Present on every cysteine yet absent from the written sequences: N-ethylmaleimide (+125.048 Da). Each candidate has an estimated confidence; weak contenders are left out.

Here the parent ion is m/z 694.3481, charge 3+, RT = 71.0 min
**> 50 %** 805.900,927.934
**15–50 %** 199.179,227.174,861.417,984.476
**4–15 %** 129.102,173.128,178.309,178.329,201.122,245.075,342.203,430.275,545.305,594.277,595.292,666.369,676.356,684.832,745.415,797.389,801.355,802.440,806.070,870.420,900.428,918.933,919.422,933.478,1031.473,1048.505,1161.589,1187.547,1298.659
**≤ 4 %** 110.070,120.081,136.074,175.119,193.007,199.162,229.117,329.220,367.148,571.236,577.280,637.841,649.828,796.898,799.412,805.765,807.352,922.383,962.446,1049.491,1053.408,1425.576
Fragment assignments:
175.119 y1 +R
430.275 y4 +ALA
545.305 y5 +D
745.415 y7 +SI
802.440 y8 +G
933.478 y9 +M
1048.505 y10 +D
1161.589 y11 +L
1298.659 y12 +H
649.828 y12^2
805.900 y15^2 +PTN
870.420 y16^2 +E
927.934 y17^2 +D
984.476 y18^2 +L
227.174 b2 +LL
342.203 b3 +D
1031.473 y10-NH3
796.898 y15-H2O^2
797.389 y15-NH3^2
861.417 y16-H2O^2
918.933 y17-H2O^2
919.422 y17-NH3^2
199.179 a2
173.128 internal SI-CO
201.122 internal SI
229.117 internal LD
245.075 internal DE
110.070 imm(H)
Proposed peptide: LLDEPTNHLDMGSIDALAR
How sure: confident, 99%
Mods: none | Formula: C88H145N25O31S | Calculated monoisotopic mass: 2080.0259 Da | Backbone bonds with an ion: 13 of 18 | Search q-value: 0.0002 | Measured neutral mass: 2080.022 Da | Order not shown by the fragments: P5-N7, S13-I14, A16-A18

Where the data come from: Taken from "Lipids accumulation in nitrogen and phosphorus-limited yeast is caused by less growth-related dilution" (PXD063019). Species listed for the study: Yarrowia lipolytica and Rhodotorula toruloides. Experimental condition: strain: IFO0880; material: cells; method: label-free data-dependent acquisition, Orbitrap Fusion Lumos. Protein digestion was performed with trypsin. The peptide ions were fragmented by HCD.